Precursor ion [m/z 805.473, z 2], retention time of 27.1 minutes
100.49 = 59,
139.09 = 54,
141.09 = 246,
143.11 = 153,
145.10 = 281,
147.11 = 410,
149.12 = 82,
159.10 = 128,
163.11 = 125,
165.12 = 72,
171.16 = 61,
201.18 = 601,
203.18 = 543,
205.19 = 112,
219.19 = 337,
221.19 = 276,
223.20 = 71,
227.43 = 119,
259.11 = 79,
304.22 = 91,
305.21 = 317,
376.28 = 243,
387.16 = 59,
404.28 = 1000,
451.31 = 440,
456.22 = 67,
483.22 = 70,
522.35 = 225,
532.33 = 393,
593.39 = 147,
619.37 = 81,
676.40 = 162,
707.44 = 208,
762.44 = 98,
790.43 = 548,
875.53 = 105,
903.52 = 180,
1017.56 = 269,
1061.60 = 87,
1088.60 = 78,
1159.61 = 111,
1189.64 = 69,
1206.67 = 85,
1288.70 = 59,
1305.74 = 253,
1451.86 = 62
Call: (itraq8)-VQSGNINAAK(itraq8)
Conf.: 0.99
Other candidates: none in contention
Formula: C55[13C]14H120N20[15N]2O21 | Explained intensity: 52% | Bond coverage: 9 of 9 | Observed mass: 1608.931 Da | Residues whose order the peaks leave open: none
Identified fragments: whole tag at 305.21 | a1 at 376.28 | int QSGN at 387.16 | b1 at 404.28 | y1 at 451.31 | y2 at 522.35 | b2 at 532.33 | y3 at 593.39 | b3 at 619.37 | b4 at 676.40 | y4 at 707.44 | a5 at 762.44 | b5 at 790.43 | b6 at 903.52 | b7 at 1017.56 | y8-NH3 at 1061.60 | b8 at 1088.60 | b9 at 1159.61 | y9-NH3 at 1189.64 | y9 at 1206.67

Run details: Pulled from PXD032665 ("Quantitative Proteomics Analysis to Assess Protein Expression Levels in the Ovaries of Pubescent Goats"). Organism(s): Capra hircus. Conditions of this sample: strain: Anhui white goat; material: ovary; itraq mix: prepubertal and pubertal ovaries. Peptides were generated by digestion with trypsin. Acquired on Q Exactive HF.